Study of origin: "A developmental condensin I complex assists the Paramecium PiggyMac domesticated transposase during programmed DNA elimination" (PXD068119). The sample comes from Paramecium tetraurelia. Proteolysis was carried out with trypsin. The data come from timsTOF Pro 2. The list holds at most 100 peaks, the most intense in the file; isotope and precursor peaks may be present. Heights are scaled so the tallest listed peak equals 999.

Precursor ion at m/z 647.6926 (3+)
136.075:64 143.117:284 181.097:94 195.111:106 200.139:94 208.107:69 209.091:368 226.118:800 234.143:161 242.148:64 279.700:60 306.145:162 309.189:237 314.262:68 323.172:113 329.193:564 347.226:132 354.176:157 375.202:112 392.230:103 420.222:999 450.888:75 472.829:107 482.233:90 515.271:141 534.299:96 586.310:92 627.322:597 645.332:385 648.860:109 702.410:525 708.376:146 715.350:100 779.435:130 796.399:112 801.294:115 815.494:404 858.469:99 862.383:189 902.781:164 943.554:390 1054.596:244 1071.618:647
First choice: QPPPPQPQQQIQNILSK, probability 0.98
Elemental formula: C86H141N25O26; Error: +4.1 ppm; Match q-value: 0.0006; Source protein: PiggyBac transposable element-derived protein domain-containing protein (GSPATT00012475001, A0D1N4); Position in protein: 244-260; Neutral mass: 1940.056 Da; Order not fixed by the main ion series: Q1-P2, P5-Q6, P7-Q8, Q12-I14, S16-K17
Peak identities:
mz,ion
195.111,internal PP
208.107,b2-H2O+
209.091,b2-NH3+
226.118,b2+
234.143,y2+
242.148,internal QI
306.145,b3-NH3+
323.172,b3+
347.226,y3+
354.176,internal QPQ
392.230,a4+
420.222,b4+
482.233,internal QPQQ
627.322,b6-H2O+
645.332,b6+
702.410,y6+
815.494,y7+
858.469,y15++
943.554,y8+
1054.596,y9-NH3+
1071.618,y9+